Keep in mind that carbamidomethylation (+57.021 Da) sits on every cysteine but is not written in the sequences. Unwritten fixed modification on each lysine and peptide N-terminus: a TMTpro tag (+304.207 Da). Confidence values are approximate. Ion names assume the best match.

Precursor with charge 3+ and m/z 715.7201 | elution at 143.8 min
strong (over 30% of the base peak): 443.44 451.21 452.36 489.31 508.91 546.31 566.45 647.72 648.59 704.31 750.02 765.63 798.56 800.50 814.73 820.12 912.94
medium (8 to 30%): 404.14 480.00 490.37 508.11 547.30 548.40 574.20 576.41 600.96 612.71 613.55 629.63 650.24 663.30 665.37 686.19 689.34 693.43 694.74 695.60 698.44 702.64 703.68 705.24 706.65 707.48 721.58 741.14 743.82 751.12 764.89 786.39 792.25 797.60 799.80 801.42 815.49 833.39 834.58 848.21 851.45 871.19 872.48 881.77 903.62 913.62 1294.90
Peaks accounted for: {"489.31": "y4", "546.31": "y5 +G", "704.31": "y7 +GT", "851.45": "y8 +F", "508.11": "y9^2 +Y", "765.63": "y14^2", "903.62": "b6", "566.45": "b8^2 +LD", "1294.90": "b9 +Y", "721.58": "b10^2 +F", "750.02": "b11^2 +G", "800.50": "b12^2 +T", "872.48": "b14^2 +GS", "786.39": "b5-18", "741.14": "b11-18^2", "820.12": "b13-18^2", "912.94": "b15-18^2", "547.30": "y5 isotope", "705.24": "y7 isotope"}
Best hit: LTPTSVLDYFGTGSVQR
P(correct): 0.99
Competing matches: none
Formula: C90[13C]7H154N22[15N]2O30
Error: -2.5 ppm
Matched intensity: 38%
Bond coverage: 9 of 16
Taxon: Homo sapiens
Residues whose order the peaks leave open: L1-P3, T4-V6, L7-D8, V15-R17

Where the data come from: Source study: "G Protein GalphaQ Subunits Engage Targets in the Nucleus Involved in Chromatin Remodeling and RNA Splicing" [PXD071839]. The sample was sourced from Homo sapiens. Experimental condition: strain: HEK293A; material: cells; extract: streptavidin pulldown of biotinylated proteins; multiplexed conditions: Galphaq(Q209L)-TurboID, Galphaq(wild type)-TurboID, TurboID-CaaX control. Digestion was done with trypsin. MS2 spectra: CID, acquired on Orbitrap Fusion. Fragments were measured at unit resolution, so match them within 0.5 m/z.